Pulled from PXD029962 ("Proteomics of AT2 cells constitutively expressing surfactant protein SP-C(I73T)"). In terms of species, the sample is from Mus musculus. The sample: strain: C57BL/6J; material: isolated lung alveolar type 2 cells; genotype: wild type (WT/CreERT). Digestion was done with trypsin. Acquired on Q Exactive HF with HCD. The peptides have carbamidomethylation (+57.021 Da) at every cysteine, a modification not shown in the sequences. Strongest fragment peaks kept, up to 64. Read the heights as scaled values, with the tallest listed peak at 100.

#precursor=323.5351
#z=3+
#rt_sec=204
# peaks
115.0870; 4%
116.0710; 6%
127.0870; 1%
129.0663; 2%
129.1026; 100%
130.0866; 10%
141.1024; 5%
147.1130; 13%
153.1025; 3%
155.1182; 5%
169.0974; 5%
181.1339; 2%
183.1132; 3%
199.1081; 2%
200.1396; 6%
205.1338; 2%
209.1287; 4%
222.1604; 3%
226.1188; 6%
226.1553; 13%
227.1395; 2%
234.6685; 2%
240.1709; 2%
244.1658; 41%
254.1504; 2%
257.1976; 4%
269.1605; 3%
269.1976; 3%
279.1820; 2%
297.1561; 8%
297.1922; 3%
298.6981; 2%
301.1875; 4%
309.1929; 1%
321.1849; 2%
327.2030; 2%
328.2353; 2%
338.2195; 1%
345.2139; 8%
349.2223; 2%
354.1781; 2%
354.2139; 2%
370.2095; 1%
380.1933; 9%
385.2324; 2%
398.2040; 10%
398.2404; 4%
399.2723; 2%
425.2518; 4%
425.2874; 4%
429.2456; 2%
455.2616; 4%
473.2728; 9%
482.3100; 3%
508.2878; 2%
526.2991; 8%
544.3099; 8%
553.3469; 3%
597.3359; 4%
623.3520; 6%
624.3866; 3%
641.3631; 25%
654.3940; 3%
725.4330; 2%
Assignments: AG internal 129.0663; y1-H2O 129.1026; y1-NH3 130.0866; PA-CO internal 141.1024; y1 147.1130; PA internal 169.0974; b2-NH3 183.1132; TP internal 199.1081; b2 200.1396; PAG internal 226.1188; y2-H2O 226.1553; y2-NH3 227.1395; y2 244.1658; KK internal 257.1976; PAGA internal 297.1561; KPA internal 297.1922; y7 2+ 321.1849; y3-H2O 327.2030; b3 328.2353; y3 345.2139; b8-H2O 2+ 354.2139; y8 2+ 385.2324; PAGAT internal 398.2040; y4-H2O 398.2404; b4 425.2874; y5-H2O 455.2616; y5 473.2728; y6-H2O 526.2991; y6 544.3099; b6 553.3469; y7-H2O 623.3520; b7 624.3866; y7 641.3631; b8 725.4330
Leading candidate: AKKPAGATPK
Estimated confidence: confident
Also possible: none
Elemental formula: C43H77N13O12
Error: +2.1 ppm
Neutral mass: 967.583 Da